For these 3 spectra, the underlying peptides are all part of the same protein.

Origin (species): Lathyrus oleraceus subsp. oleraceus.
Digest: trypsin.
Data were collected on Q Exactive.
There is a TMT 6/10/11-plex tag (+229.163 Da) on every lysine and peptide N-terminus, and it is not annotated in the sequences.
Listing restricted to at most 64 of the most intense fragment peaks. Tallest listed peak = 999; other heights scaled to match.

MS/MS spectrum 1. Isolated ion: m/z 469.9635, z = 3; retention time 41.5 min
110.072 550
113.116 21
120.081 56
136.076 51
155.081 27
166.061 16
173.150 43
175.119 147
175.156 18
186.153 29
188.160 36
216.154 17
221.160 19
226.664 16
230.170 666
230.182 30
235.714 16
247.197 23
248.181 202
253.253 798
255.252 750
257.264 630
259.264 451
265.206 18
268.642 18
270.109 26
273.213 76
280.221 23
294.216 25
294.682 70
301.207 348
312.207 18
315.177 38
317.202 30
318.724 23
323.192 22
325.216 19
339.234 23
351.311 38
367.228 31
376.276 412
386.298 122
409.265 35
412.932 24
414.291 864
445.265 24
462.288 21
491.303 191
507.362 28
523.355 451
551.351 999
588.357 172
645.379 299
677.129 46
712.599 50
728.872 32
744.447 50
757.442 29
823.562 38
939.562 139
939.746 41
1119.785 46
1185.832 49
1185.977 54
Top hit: ALHIVGPDK [99%]
Peak labels:
376.276: y(1)
491.303: y(2)
588.357: y(3)
294.682: y(3)(2+)
645.379: y(4)
323.192: y(4)(2+)
744.447: y(5)
301.207: b(1)
414.291: b(2)
551.351: b(3)
273.213: a(1)
386.298: a(2)
523.355: a(3)
155.081: int(GP)
270.109: int(GPD)
110.072: Imm-H
230.170: intact tag

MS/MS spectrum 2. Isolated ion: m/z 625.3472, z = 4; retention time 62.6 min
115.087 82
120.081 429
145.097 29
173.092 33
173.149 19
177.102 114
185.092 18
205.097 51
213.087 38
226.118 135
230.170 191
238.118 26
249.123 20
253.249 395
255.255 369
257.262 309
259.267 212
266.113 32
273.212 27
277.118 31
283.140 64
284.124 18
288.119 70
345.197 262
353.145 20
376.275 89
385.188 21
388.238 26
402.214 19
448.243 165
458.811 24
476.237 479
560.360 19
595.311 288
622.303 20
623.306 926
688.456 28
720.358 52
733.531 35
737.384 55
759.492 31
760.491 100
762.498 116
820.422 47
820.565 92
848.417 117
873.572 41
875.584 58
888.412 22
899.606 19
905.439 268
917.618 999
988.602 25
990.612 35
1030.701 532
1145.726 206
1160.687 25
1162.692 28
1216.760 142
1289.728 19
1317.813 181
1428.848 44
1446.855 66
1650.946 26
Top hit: DMFPQGFETADLPSKK [99%]
Peak labels:
376.275: y(1)
733.531: y(2)
820.565: y(3)
917.618: y(4)
1030.701: y(5)
1145.726: y(6)
1216.760: y(7)
1317.813: y(8)
1446.855: y(9)
1650.946: y(11)
345.197: b(1)
476.237: b(2)
623.306: b(3)
720.358: b(4)
848.417: b(5)
905.439: b(6)
899.606: y(4)-H2O
1428.848: y(9)-H2O
888.412: b(6)-NH3
448.243: a(2)
595.311: a(3)
820.422: a(5)
145.097: int(TA-CO)
173.092: int(TA)
177.102: int(GF-CO)
185.092: int(PS)
205.097: int(GF)
226.118: int(PQ)
249.123: int(FE-CO)
277.118: int(FE)
283.140: int(PQG)
288.119: int(TAD)
120.081: Imm-F
230.170: intact tag

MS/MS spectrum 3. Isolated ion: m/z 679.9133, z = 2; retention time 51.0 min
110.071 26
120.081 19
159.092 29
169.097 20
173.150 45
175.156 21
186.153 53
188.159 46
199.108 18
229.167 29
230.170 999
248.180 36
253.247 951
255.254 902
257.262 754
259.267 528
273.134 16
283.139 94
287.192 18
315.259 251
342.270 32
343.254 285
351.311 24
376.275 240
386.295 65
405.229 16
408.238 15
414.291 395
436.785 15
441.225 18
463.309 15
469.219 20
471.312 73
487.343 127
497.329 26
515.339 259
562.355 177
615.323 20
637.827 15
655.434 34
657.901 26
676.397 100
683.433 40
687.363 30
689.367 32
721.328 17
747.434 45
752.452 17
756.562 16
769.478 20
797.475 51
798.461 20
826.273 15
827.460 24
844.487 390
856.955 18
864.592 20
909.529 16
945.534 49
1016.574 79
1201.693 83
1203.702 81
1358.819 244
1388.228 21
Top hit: IATPANWK [99%]
Peak labels:
376.275: y(1)
562.355: y(2)
676.397: y(3)
747.434: y(4)
844.487: y(5)
945.534: y(6)
1016.574: y(7)
343.254: b(1)
414.291: b(2)
515.339: b(3)
683.433: b(5)
797.475: b(6)
827.460: y(5)-NH3
497.329: b(3)-H2O
315.259: a(1)
386.295: a(2)
487.343: a(3)
655.434: a(5)
769.478: a(6)
1358.819: parent
283.139: int(PAN)
469.219: int(PANW)
159.092: Imm-W
230.170: intact tag

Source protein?
thioredoxin-dependent peroxiredoxin (KIW84_072235, A0A9D4ZWX1, Pisum sativum).

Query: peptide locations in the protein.
ALHIVGPDK (138-146), IATPANWK (180-187), DMFPQGFETADLPSKK (205-220).

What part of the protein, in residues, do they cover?
Of 228 residues, they cover 33 (14%).